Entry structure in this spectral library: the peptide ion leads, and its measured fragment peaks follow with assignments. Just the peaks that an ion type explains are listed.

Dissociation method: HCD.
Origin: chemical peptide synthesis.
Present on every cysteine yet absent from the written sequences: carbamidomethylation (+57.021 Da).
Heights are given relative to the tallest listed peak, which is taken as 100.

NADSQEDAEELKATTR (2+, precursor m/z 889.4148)
158.093 11 a2
175.119 5 y1
186.087 25 b2
276.166 5 y2
284.087 4 b3-NH3
301.114 12 b3
370.137 3 b4-H2O
377.214 20 y3
388.146 11 b4
448.251 41 y4
460.169 4 DSQE internal
498.196 5 b5-H2O
499.180 4 b5-NH3
516.204 8 b5
576.346 24 y5
628.222 6 b6-NH3
645.246 13 b6
687.334 5 y12-NH3++
689.430 20 y6
695.847 11 y12++
730.359 4 y13-H2O++
739.360 69 y13++
760.276 13 b7
787.865 7 y14-H2O++
796.873 60 y14++
814.288 4 b8-NH3
818.475 18 y7
823.885 3 y15-NH3++
831.311 5 b8
832.396 16 y15++
880.407 51 precursor-H2O++
880.903 100 precursor-NH3++
947.513 23 y8
960.352 5 b9
1018.554 36 y9
1089.395 9 b10
1115.560 3 y10-H2O
1133.578 39 y10
1202.477 7 b11
1244.608 5 y11-H2O
1262.622 42 y11
1330.569 4 b12
1373.650 4 y12-NH3
1390.682 13 y12
1401.616 7 b13
1477.715 16 y13
1592.736 9 y14
Reliability: firm, 99%

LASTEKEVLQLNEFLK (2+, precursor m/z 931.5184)
120.081 11 F immonium
129.102 28 y1-H2O
130.087 10 y1-NH3
147.113 34 y1
157.134 11 a2
185.129 24 b2
244.093 12 NE internal
260.197 43 y2
272.160 12 b3
355.197 18 b4-H2O
389.166 9 ASTE internal
391.160 10 NEF internal
407.265 46 y3
484.239 18 b5-H2O
502.252 27 b5
536.308 23 y4
550.306 9 b10++
630.348 18 b6
650.351 44 y5
663.867 11 b12++
680.893 21 y11++
728.390 51 b13++
741.373 15 b7-H2O
759.388 56 b7
763.435 45 y6
787.430 9 y13-NH3++
795.943 23 y13++
796.441 27 y13++ iso1
801.925 9 b14++
802.421 10 b14++ iso1
830.464 12 a8
830.949 9 y14-NH3++
839.456 66 y14++
858.458 68 b8
874.469 15 y7-NH3
874.979 25 y15++
875.474 33 y15++ iso1
891.493 58 y7
922.515 63 precursor-H2O++
923.013 100 precursor-H2O++ iso1
971.541 48 b9
1004.577 82 y8
1099.601 23 b10
1103.648 49 y9
1212.688 20 b11
1232.691 71 y10
1326.722 9 b12
1360.782 37 y11
1455.763 12 b13
1456.769 13 b13 iso1
1489.826 13 y12
1602.847 11 b14
Reliability: firm, 99%

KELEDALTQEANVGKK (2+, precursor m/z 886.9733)
101.107 6 a1
129.102 100 y1-H2O
130.086 7 y1-NH3
147.113 13 y1
186.087 6 AN internal
186.123 31 GK internal
215.139 12 LT internal
230.113 6 TQ internal
230.151 7 a2
240.134 33 b2-H2O
241.118 10 b2-NH3
243.134 15 EL internal
245.078 6 ED internal
258.110 8 QE internal
258.145 15 b2
275.208 12 y2
314.217 7 y3-H2O
315.131 8 EAN internal
316.115 10 EDA internal
332.229 32 y3
353.218 11 b3-H2O
358.163 10 LED internal
359.155 8 TQE internal
371.231 13 b3
429.201 9 LEDA internal
430.195 5 TQEA internal
431.297 16 y4
500.273 11 b4
528.314 7 y5-NH3
545.342 13 y5
597.295 6 b5-H2O
615.300 14 b5
616.378 22 y6
668.323 6 b6-H2O
686.337 12 b6
745.420 13 y7
771.421 8 a7
799.412 9 b7
855.473 5 y8-H2O
856.459 8 y8-NH3
974.530 28 y9
1087.604 11 y10
1158.640 12 y11
1273.682 10 y12
Reliability: firm, 99%

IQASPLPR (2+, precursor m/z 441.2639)
112.087 3 R-NH3 immonium
157.097 3 SP-CO internal
158.092 4 y1-NH3
172.109 4 QA-CO internal
175.119 11 y1
183.149 8 PL-CO internal
185.090 3 SP internal
200.103 5 QA internal
211.144 5 PL internal
214.155 3 a2
225.123 15 b2-NH3
241.658 10 y4++
242.150 27 b2
255.145 45 y2-NH3
269.124 3 QAS-H2O internal
272.172 33 y2
287.136 2 QAS internal
298.175 2 SPL internal
313.187 6 b3
369.214 2 ASPL internal
375.717 14 y7-H2O++
385.256 6 y3
465.284 6 y4-NH3
482.309 43 y4
551.327 2 y5-H2O
552.317 3 y5-NH3
569.341 36 y5
622.369 10 y6-H2O
640.378 100 y6
750.425 3 y7-H2O
751.412 20 y7-NH3
768.437 14 y7
Reliability: firm, 99%

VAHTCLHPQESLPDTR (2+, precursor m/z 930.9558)
110.071 24 H immonium
175.119 11 y1
226.118 3 PQ internal
239.113 11 HT internal
259.140 5 y2-NH3
276.166 100 y2
290.160 4 b3-H2O
308.171 21 b3
355.161 7 PQE internal
409.218 10 b4
471.222 9 y4-NH3
488.246 13 y4
512.228 9 HTCL internal
551.243 7 b5-H2O
569.252 13 b5
654.335 7 a6
664.324 5 b6-H2O
682.331 14 b6
688.366 7 y6
777.383 4 y13++
791.401 11 a7
801.369 4 b7-H2O
817.408 6 y7
819.396 12 b7
845.904 4 y14++
921.955 4 precursor-H2O++
945.462 4 y8
1025.500 5 y9-NH3
1042.515 77 y9
1179.573 22 y10
1260.558 4 b11
1292.669 7 y11
1452.698 9 y12
1553.732 5 y13
Reliability: firm, 99%

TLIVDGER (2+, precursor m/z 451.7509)
175.119 3 y1
185.165 6 IV-CO internal
187.144 91 a2
199.181 2 LI-CO internal
213.160 4 IV internal
215.139 60 b2
227.176 2 LI internal
328.224 10 b3
344.685 6 y6++
361.183 19 y3
442.746 2 precursor-H2O++
459.183 1 y4-NH3
476.211 27 y4
575.279 65 y5
688.363 100 y6
801.450 2 y7
Reliability: firm, 99%